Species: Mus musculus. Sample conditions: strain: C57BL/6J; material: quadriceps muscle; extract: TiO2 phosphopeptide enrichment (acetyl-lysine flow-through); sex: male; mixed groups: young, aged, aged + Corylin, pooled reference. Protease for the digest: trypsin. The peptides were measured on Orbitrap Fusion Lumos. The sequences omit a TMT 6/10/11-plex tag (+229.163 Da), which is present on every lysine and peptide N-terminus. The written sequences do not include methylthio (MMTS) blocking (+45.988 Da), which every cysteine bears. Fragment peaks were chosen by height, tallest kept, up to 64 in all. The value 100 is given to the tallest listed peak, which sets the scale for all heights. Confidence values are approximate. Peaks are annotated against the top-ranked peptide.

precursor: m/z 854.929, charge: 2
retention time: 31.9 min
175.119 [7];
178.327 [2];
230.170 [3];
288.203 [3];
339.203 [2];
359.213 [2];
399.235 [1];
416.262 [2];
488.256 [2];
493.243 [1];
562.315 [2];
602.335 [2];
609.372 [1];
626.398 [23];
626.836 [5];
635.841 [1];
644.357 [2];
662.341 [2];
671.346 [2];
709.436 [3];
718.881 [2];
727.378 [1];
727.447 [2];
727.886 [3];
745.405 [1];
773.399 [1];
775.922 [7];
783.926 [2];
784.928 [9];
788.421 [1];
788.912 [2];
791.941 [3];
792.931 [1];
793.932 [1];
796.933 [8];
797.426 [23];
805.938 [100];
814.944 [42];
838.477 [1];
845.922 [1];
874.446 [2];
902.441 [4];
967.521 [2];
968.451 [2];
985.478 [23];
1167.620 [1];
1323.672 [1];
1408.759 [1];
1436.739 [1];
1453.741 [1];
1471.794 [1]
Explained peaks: 805.938 = precursor-H3PO4 2+, 985.478 = b6-H3PO4, 626.398 = y5, 175.119 = y1, 626.836 = y10-H3PO4 2+, 902.441 = b5, 230.170 = whole tag, 709.436 = y6-H3PO4, 288.203 = y2, 662.341 = b9-H3PO4 2+, 416.262 = y3, 644.357 = b3, 339.203 = int PIQ, 718.881 = b10-H3PO4 2+, 967.521 = y8-H3PO4, 562.315 = y9-H3PO4 2+, 874.446 = a5, 359.213 = b1, 488.256 = b2, 845.922 = precursor-H2O 2+, 493.243 = b6-H3PO4 2+, 609.372 = y5-NH3, 773.399 = b4, 745.405 = a4, 838.477 = y7-H3PO4, 399.235 = y3-NH3, 1323.672 = b9-H3PO4
Top candidate: EEREET[+79.9663]PIQLR
How sure: very high, 99%
Mods: phosphorylation on T6 | Matched intensity: 62% | Backbone bonds with an ion: 9 of 10 | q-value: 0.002